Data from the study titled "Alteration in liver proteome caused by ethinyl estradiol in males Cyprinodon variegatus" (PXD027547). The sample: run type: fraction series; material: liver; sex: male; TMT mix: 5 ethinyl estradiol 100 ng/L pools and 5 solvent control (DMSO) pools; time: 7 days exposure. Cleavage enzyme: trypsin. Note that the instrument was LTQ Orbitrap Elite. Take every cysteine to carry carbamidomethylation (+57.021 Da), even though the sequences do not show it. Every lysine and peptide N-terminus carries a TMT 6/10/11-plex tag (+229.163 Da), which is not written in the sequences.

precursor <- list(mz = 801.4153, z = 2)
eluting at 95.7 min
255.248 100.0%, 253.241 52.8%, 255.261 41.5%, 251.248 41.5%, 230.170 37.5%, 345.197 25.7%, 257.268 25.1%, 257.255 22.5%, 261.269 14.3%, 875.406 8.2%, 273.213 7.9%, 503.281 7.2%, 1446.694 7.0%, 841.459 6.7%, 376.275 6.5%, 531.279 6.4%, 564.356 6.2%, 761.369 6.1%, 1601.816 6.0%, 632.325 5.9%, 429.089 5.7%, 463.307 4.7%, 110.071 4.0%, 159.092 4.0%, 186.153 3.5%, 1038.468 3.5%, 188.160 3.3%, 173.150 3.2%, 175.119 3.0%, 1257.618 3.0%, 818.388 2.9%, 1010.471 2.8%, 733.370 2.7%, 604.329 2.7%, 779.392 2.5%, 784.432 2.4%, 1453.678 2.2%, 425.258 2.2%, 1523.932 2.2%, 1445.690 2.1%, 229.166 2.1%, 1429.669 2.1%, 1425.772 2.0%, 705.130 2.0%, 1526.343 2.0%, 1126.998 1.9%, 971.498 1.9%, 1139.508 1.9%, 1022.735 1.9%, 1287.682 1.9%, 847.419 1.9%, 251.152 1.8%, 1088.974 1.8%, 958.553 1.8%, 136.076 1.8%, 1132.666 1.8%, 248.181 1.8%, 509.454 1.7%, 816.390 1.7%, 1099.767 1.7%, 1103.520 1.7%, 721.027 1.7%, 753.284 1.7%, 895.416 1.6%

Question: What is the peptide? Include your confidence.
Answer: DWTEGGYTSK
ID confidence: almost certain, 99%
Other contenders: none in contention

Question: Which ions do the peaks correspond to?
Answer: 136.076 immonium Y, 159.092 immonium W, 230.170 cleaved tag, 345.197 b1, 376.275 y1, 463.307 y2, 503.281 a2, 531.279 b2, 564.356 y3, 604.329 a3, 632.325 b3, 733.370 a4, 761.369 b4, 784.432 y5, 818.388 b5, 841.459 y6, 847.419 a6, 875.406 b6, 1010.471 a7, 1038.468 b7, 1139.508 b8, 1257.618 y9, 1601.816 parent

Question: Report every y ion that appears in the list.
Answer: y1, y2, y3, y5, y6 and y9.

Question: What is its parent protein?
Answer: long-chain-fatty-acid--CoA ligase (A0A3Q2DG37), residues 376 to 385.

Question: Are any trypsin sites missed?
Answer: There are none.